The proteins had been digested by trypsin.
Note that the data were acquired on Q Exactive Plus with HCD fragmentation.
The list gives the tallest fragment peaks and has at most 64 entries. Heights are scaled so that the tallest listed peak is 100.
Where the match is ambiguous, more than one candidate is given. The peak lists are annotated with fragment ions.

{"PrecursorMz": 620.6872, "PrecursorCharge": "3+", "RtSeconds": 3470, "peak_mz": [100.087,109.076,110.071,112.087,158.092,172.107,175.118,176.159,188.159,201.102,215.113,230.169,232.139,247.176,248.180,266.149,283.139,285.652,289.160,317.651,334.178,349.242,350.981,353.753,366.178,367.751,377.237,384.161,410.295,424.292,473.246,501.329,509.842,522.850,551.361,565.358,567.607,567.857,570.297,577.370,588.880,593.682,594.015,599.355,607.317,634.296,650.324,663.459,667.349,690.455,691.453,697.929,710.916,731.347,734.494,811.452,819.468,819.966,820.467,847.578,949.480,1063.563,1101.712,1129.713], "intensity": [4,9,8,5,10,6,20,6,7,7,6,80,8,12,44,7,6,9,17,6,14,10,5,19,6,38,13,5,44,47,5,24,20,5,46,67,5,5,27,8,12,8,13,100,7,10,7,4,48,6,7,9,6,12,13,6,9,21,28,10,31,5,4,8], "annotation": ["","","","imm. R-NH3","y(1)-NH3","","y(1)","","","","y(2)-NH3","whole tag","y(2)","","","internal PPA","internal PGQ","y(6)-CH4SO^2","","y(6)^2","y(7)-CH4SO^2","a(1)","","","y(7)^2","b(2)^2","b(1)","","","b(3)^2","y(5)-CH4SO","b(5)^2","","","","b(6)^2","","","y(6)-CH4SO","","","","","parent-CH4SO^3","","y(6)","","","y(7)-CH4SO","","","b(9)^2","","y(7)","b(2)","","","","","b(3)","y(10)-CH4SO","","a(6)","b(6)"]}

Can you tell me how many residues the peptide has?
13 residues long.

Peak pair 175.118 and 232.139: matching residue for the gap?
The spacing comes out at 57.021. That corresponds to glycine (G), residue mass 57.021.

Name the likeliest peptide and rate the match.
(tmt)-FK(tmt)LPGQPPASM(ox)GR
Reliability: very high

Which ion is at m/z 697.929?
m/z 697.929: b(9)^2, the first 9 residues (FKLPGQPPA), charge 2+.

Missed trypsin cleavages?
1, C-terminal to K2.